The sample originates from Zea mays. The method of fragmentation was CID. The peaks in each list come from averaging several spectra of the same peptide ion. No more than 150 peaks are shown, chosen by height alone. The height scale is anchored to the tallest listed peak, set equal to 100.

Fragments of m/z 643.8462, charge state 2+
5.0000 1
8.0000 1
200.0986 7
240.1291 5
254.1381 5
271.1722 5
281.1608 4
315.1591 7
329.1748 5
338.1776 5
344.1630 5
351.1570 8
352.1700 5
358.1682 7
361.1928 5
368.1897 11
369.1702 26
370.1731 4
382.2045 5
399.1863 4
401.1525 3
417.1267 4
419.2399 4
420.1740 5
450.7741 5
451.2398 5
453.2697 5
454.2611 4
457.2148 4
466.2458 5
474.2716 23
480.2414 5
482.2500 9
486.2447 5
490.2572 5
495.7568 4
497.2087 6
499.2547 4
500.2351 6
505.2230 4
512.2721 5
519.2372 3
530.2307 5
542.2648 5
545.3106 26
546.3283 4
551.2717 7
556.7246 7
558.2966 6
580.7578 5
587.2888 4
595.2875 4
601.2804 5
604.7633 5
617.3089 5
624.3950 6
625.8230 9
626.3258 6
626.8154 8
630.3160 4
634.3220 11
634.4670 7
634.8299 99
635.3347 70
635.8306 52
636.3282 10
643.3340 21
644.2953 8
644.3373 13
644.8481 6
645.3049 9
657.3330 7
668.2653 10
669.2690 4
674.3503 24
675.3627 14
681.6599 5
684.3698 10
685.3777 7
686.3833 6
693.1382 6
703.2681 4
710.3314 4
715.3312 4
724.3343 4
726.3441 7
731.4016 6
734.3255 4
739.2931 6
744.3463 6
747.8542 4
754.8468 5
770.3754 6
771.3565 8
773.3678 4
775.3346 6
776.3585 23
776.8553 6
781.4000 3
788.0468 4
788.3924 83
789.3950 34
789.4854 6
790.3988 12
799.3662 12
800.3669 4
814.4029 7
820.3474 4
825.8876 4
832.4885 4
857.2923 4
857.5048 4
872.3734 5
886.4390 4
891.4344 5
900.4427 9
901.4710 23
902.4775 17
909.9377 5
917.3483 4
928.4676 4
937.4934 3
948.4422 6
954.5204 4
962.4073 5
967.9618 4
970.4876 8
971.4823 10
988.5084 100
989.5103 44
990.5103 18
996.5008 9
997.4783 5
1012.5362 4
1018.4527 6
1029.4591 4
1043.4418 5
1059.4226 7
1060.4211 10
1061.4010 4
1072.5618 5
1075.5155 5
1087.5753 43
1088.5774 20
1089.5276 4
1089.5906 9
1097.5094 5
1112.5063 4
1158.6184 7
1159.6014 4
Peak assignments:
mz,ion
200.0986,b2
271.1722,a3
281.1608,b3-H2O
315.1591,int. SLN
344.1630,y2-NH3
361.1928,y2
368.1897,b4-H2O
369.1702,b4-NH3
370.1731,b4-NH3 M+1
451.2398,y7++
474.2716,y3
482.2500,b5-NH3
486.2447,y8-NH3++
500.2351,int. EALW
545.3106,y4
634.8299,parent-H2O++
635.3347,parent-H2O++ M+1
635.8306,parent-H2O++ M+2
636.3282,parent-H2O++ M+3
657.3330,y5-NH3
674.3503,y5
675.3627,y5 M+1
770.3754,y6-H2O
771.3565,y6-NH3
788.3924,y6
789.3950,y6 M+1
790.3988,y6 M+2
901.4710,y7
902.4775,y7 M+1
970.4876,y8-H2O
971.4823,y8-NH3
988.5084,y8
989.5103,y8 M+1
990.5103,y8 M+2
1087.5753,y9
1088.5774,y9 M+1
1089.5906,y9 M+2
1158.6184,y10
Best match: QAVSLNEALWR
Posterior probability: 0.99
Modified residues: none | Calculated monoisotopic mass: 1285.6779 Da | Bond coverage: 9 of 10